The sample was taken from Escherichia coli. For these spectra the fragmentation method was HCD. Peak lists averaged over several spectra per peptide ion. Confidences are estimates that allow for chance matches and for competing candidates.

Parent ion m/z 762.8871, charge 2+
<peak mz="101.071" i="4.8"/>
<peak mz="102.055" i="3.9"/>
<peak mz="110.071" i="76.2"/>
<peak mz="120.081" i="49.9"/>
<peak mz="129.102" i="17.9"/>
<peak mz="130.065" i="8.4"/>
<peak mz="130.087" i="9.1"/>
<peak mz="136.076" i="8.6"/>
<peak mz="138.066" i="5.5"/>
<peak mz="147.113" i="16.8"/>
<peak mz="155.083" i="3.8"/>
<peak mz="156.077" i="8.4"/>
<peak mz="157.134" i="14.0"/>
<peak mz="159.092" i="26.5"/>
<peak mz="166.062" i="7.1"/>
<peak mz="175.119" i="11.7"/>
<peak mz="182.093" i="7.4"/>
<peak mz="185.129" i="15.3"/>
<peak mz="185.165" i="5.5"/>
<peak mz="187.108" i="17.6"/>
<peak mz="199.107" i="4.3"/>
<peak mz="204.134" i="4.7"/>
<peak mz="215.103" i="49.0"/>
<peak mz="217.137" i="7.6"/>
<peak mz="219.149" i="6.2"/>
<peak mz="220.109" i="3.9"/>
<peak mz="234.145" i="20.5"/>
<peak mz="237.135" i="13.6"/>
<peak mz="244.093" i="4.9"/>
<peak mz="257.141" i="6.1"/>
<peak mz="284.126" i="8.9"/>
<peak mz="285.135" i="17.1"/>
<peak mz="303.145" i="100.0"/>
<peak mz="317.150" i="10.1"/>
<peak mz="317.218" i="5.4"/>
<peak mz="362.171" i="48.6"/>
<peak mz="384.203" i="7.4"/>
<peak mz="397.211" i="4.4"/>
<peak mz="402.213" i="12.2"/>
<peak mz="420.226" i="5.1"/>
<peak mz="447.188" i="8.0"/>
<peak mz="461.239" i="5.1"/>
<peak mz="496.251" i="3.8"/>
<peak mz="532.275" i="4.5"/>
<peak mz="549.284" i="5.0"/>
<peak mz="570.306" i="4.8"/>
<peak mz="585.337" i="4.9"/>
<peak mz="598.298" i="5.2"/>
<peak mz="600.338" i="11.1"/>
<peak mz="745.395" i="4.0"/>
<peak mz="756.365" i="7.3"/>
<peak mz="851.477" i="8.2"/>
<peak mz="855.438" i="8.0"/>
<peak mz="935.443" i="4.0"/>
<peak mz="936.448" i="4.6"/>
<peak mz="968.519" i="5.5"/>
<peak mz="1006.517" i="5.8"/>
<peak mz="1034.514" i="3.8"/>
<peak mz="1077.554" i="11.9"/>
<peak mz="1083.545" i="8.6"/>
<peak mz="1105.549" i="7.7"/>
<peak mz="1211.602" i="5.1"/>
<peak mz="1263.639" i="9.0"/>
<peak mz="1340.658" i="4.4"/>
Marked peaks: 147.11 (y(1) +K), 234.15 (y(2) +S), 420.23 (y(3) +W), 1083.55 (y(10)), 1211.60 (y(11) +Q), 1340.66 (y(12) +E), 185.13 (b(2) +LA), 935.44 (b(9)), 1034.51 (b(10) +V), 1105.55 (b(11) +A), 129.10 (y(1)-H2O), 130.09 (y(1)-NH3), 402.21 (y(3)-H2O), 157.13 (a(2)), 1006.52 (a(10)), 1077.55 (a(11)), 101.07 (Imm-Q), 102.06 (Imm-E), 159.09 (Imm-W), 936.45 (b(9) iso1)
Leading candidate: LAEQDIVGSVAWSK plus a sodium ion in place of a proton (+21.982 Da), site not determined
Est. probability: 99%
Close rivals: none in contention
Protein match: Argininosuccinate lyase (argH, P11447)